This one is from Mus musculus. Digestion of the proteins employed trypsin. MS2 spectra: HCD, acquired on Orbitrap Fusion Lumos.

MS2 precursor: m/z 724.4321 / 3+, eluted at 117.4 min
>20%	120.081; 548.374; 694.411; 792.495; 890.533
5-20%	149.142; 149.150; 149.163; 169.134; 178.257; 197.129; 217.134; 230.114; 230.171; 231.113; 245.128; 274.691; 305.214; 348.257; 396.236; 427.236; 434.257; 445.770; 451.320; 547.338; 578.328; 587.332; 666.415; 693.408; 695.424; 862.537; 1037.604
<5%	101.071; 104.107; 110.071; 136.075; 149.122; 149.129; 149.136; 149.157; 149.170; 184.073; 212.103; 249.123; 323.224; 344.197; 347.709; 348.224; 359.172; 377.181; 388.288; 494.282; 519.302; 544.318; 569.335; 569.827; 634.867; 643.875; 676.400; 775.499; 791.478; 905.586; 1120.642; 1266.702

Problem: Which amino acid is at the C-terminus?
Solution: K = lysine.

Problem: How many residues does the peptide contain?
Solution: Number of residues: 13.

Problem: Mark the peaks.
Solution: 548.37 y2, 694.41 b3, 890.53 b5, 792.50 y4, 120.08 imm. F, 217.13 int(FP-CO), 547.34 b2, 451.32 y1, 274.69 y2^2, 434.26 b1, 1037.60 b6, 305.21 intact tag, 245.13 int(FP), 862.54 a5, 230.11 int(TQ), 197.13 int(PV), 666.42 a3, 169.13 int(PV-CO), 231.11 int(FT-H2O), 249.12 int(FT), 348.22 y3^2, 359.17 int(FTQ-H2O), 1266.70 b8, 377.18 int(FTQ), 101.07 imm. Q, 344.20 int(FPV), 1120.64 b7-H2O, 676.40 b3-H2O, 905.59 y5, 212.10 int(TQ-H2O)

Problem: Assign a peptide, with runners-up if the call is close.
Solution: (tmtpro)-ELFPVFTQLPFPK(tmtpro)
ID confidence: 99%
Close rivals: none

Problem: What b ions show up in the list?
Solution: b1, b2, b3, b5, b6 and b8.

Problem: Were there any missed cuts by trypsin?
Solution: Missed sites: 0.

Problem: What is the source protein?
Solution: Bombesin receptor-activated protein C6orf89 homolog (Q99KU6), residues 245 to 257 (not unique: other genes encoding it, 1).

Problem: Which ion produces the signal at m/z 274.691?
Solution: What appears at m/z 274.691 is y2^2, namely the last 2 residues (PK), charge 2+.